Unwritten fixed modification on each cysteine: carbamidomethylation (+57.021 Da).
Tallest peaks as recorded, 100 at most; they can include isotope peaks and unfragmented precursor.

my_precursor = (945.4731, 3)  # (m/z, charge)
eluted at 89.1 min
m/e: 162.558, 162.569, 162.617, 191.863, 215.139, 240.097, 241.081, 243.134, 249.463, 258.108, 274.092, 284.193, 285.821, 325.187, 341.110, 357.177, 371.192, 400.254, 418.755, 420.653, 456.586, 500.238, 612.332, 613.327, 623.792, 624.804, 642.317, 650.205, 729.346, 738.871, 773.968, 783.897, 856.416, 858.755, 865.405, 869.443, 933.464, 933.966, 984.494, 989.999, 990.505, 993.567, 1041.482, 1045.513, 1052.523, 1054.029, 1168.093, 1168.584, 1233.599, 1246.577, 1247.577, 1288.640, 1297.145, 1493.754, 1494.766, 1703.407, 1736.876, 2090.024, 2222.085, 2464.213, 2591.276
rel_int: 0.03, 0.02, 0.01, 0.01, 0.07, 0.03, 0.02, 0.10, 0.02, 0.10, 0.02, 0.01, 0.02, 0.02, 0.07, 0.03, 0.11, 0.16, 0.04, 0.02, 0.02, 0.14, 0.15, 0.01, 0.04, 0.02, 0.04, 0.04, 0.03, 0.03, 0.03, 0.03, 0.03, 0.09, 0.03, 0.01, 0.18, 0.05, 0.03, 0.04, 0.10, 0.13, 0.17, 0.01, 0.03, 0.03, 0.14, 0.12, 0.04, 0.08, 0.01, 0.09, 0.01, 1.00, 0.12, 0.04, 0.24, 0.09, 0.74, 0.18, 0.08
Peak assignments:
y14 1493.75
y21 2222.09
y17 1736.88
y23 2464.21
y18 2+ 933.46
y10 1041.48
y4 400.25
y6 612.33
b4 500.24
y22 2+ 1168.09
y14 isotope 1494.77
y22 2+ isotope 1168.58
b3 371.19
b18 2+ 990.51
b2 243.13
int. EQ 258.11
y20-NH3 2090.02
b23 2+ 1246.58
a2 215.14
y18 2+ isotope 933.97
y12 2+ 642.32
y19 2+ 990.00
y14-NH3 2+ 738.87
int. EQ-H2O 240.10
y20 2+ 1054.03
int. IDQ 357.18
int. PLN 325.19
y20-NH3 2+ 1045.51
Hits:
* LEQEIDQLESGVPLNKGENEPDGPVK (very high, 99%)
Modified residues: none
Molecular formula: C121H196N32O46
Precursor mass error: -0.2 ppm
Matched intensity: 80%
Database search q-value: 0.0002
Measured neutral mass: 2833.397 Da
Stretches of unproven order: L1-E2, S10-V12, P13-L14, N15-K16, G17-E18, N19-E20, P21-D22, P24-K26

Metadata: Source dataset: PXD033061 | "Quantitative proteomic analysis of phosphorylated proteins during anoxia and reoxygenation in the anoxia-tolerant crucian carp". The sample was obtained from Carassius carassius. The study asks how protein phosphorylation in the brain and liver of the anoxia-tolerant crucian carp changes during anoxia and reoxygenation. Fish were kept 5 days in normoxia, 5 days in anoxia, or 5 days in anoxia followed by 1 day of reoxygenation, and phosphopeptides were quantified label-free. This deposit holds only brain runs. Conditions of this sample: material: brain; extract: phosphopeptides (TiO2 enrichment). Protein cleavage by trypsin. Instrument for these spectra: Q Exactive.